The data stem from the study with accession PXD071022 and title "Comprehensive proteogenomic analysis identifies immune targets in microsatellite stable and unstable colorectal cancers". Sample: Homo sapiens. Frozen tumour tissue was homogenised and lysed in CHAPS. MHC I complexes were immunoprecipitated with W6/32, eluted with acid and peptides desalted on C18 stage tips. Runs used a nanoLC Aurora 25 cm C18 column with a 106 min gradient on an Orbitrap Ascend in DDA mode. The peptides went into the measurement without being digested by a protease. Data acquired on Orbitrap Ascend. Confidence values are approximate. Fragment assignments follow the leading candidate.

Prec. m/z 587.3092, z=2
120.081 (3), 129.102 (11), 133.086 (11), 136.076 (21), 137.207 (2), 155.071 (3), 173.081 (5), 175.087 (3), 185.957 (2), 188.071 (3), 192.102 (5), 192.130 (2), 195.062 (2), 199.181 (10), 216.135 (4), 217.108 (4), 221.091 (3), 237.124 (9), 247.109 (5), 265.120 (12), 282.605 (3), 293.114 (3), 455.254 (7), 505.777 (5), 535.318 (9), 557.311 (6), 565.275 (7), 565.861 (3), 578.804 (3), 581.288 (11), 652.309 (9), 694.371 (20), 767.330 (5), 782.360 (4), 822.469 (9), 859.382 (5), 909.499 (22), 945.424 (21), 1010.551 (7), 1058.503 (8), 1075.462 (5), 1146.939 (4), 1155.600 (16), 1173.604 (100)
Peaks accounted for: 581.288 y4; 694.371 y5; 822.469 y6; 909.499 y7; 455.254 y7++; 1010.551 y8; 505.777 y8++; 265.120 b2; 247.109 b2-H2O; 237.124 a2; 1173.604 precursor; 120.081 imm(F); 136.076 imm(Y)
Best match: YTSKLQRMF, probability 0.99
Modifications: none
Elemental formula: C53H84N14O14S
Precursor mass error: +2.2 ppm
Intensity explained: 55%
Backbone bonds with an ion: 5 of 8
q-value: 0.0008
Taxon: Homo sapiens